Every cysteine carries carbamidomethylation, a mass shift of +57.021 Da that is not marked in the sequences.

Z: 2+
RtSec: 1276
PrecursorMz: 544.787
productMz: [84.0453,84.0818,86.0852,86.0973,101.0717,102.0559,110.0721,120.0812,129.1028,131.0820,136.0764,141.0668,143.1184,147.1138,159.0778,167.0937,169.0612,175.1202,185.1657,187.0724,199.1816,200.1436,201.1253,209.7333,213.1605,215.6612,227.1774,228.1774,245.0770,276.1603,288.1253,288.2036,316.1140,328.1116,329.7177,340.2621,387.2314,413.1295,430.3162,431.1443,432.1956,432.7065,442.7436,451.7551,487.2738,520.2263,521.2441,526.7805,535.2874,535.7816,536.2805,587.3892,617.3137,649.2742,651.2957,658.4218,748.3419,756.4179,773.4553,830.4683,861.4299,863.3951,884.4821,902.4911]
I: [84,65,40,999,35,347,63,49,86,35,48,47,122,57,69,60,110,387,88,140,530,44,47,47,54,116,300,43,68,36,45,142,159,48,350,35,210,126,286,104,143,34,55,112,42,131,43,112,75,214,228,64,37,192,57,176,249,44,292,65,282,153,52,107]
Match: [+27.9949]-ASEDLEKLR
Posterior probability: 80%
Observed mass: 1087.559 Da
Marked peaks: imm(E-18) (84.0453) | imm(K-17) (84.0818) | imm(L/I) (86.0973) | imm(E) (102.0559) | a2 (159.0778) | b2-18 (169.0612) | y1 (175.1202) | b2 (187.0724) | internal ED (245.0770) | y2 (288.2036) | b3 (316.1140) | y5^2 (329.7177) | y6^2 (387.2314) | b4-18 (413.1295) | b4 (431.1443) | y7-18^2 (442.7436) | y7^2 (451.7551) | p-18^2 (535.7816) | p-18^2 iso1 (536.2805) | y5 (658.4218) | y6-17 (756.4179) | y6 (773.4553) | y7-18 (884.4821) | y7 (902.4911)

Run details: organism=Homo sapiens. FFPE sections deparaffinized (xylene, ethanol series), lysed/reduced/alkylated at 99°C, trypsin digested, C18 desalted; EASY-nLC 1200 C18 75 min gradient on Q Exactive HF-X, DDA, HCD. Sample details: material: kidney biopsy, formalin-fixed paraffin-embedded; clinical group: focal segmental glomerulosclerosis (children). Digested with trypsin. Frag. method: HCD.